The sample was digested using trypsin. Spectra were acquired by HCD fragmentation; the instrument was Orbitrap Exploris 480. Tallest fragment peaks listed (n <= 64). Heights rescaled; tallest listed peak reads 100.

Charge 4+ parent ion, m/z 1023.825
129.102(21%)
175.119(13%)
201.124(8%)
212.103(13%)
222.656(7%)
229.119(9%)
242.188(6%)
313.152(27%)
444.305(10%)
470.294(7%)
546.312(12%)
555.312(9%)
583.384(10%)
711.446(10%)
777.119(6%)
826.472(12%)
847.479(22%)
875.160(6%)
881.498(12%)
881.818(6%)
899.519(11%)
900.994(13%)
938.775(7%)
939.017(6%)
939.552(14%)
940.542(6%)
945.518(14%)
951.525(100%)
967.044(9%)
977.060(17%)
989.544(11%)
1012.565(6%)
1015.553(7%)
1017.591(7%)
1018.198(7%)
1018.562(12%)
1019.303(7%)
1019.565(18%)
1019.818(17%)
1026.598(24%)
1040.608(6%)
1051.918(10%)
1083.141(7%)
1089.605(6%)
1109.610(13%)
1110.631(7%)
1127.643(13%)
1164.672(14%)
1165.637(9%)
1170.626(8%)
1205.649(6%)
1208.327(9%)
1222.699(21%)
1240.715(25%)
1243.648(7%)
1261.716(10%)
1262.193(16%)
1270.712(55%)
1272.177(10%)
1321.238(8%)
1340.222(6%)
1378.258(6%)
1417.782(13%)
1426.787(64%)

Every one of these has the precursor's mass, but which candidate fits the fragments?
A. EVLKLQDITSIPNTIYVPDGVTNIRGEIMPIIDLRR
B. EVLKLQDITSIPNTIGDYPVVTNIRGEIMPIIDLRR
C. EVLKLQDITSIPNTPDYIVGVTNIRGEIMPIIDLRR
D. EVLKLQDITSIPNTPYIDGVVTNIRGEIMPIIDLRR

Select C (EVLKLQDITSIPNTPDYIVGVTNIRGEIMPIIDLRR). Counting the matched b and y ions gives 24 for A, 23 for B, 27 for C and 24 for D.

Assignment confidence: 99%
Ion assignments:
- y1, 175.119
- a2, 201.124
- int(PN), 212.103
- y3++, 222.656
- b2, 229.119
- int(LK), 242.188
- int(PNT), 313.152
- y3, 444.305
- b4, 470.294
- b10-H2O++, 555.312
- b5, 583.384
- b6, 711.446
- b7, 826.472
- y22+++, 847.479
- b8, 939.552
- y25+++, 951.525
- y17++, 977.060
- b27+++, 989.544
- y18-H2O++, 1017.591
- prec-H2O++++, 1019.303
- prec-NH3++++, 1019.565
- prec-NH3++++ isotope, 1019.818
- y18++, 1026.598
- b9, 1040.608
- y28+++, 1051.918
- y19++, 1083.141
- y29+++, 1089.605
- b10-H2O, 1109.610
- b10-NH3, 1110.631
- b10, 1127.643
- y20++, 1164.672
- y31+++, 1170.626
- y32+++, 1208.327
- b11-H2O, 1222.699
- b11, 1240.715
- y22-H2O++, 1261.716
- y22-NH3++, 1262.193
- y22++, 1270.712
- y23++, 1321.238
- y24++, 1378.258
- y25-H2O++, 1417.782
- y25++, 1426.787